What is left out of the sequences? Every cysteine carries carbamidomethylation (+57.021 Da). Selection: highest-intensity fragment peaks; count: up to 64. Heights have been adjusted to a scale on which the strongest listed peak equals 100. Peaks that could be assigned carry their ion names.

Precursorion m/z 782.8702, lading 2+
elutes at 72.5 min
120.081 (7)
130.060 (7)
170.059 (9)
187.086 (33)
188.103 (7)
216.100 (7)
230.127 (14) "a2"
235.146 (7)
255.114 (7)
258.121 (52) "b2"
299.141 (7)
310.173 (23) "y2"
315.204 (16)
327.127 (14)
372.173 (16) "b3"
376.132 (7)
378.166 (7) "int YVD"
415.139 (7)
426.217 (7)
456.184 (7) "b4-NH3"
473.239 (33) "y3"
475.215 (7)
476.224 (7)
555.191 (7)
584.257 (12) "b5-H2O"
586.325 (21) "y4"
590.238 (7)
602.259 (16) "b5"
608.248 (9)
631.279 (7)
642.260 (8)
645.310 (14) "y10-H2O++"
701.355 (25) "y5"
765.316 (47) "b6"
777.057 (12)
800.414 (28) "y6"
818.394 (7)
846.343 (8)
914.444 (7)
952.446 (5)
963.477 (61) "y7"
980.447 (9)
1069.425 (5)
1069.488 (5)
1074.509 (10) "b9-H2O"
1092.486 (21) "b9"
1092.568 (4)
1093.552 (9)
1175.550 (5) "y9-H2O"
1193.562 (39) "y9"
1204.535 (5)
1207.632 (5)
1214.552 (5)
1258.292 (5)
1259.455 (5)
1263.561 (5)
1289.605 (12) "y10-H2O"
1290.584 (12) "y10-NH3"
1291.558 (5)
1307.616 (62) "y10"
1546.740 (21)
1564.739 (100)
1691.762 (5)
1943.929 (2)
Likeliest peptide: AWNTEYVDIYYK (confident, 99%)
Modifications: none
Precursor error: +0.8 ppm
Explained intensity: 56%
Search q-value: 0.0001

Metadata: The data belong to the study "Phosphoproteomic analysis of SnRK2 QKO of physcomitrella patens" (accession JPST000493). Sample conditions: organism: Physcomitrella patens. Proteolysis: trypsin. The mass spectrometer was TripleTOF 5600.